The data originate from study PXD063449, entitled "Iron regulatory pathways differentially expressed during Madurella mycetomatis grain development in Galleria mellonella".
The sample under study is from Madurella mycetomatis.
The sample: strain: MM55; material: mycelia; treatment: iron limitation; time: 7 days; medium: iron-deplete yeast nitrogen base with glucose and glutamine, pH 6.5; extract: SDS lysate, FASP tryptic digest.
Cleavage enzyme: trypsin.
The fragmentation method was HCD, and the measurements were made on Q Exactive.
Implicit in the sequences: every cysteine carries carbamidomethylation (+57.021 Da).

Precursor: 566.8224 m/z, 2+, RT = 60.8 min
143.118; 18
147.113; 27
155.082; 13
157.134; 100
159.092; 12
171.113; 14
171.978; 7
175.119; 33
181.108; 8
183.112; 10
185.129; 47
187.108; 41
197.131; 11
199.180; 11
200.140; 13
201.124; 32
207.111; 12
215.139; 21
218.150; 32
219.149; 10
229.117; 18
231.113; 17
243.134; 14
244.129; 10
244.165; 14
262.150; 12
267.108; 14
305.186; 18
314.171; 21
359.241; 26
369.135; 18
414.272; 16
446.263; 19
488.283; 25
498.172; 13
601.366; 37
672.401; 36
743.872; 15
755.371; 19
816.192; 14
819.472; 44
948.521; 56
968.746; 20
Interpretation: ALEFAIEAIR
ID confidence: confident
Modifications: none | Formula: C52H85N13O15 | Monoisotopic mass: 1131.6288 Da | Error: +1.3 ppm | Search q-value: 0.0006 | From protein: E3 ubiquitin-protein ligase listerin (MMYC01_203780, A0A175W7L0) | Position in protein: 172-181 | Precursor neutral mass: 1131.630 Da | Order taken from the database: A1-L2, A8-I9
Marked peaks:
143.118; 18 [none]
147.113; 27 [none]
155.082; 13 [none]
157.134; 100 [a2]
159.092; 12 [none]
171.113; 14 [none]
171.978; 7 [none]
175.119; 33 [y1]
181.108; 8 [none]
183.112; 10 [none]
185.129; 47 [b2]
187.108; 41 [none]
197.131; 11 [none]
199.180; 11 [none]
200.140; 13 [none]
201.124; 32 [none]
207.111; 12 [none]
215.139; 21 [int(LE-CO)]
218.150; 32 [none]
219.149; 10 [none]
229.117; 18 [none]
231.113; 17 [none]
243.134; 14 [int(LE)]
244.129; 10 [none]
244.165; 14 [none]
262.150; 12 [none]
267.108; 14 [none]
305.186; 18 [none]
314.171; 21 [b3]
359.241; 26 [y3]
369.135; 18 [none]
414.272; 16 [none]
446.263; 19 [none]
488.283; 25 [y4]
498.172; 13 [none]
601.366; 37 [y5]
672.401; 36 [y6]
743.872; 15 [none]
755.371; 19 [none]
816.192; 14 [none]
819.472; 44 [y7]
948.521; 56 [y8]
968.746; 20 [none]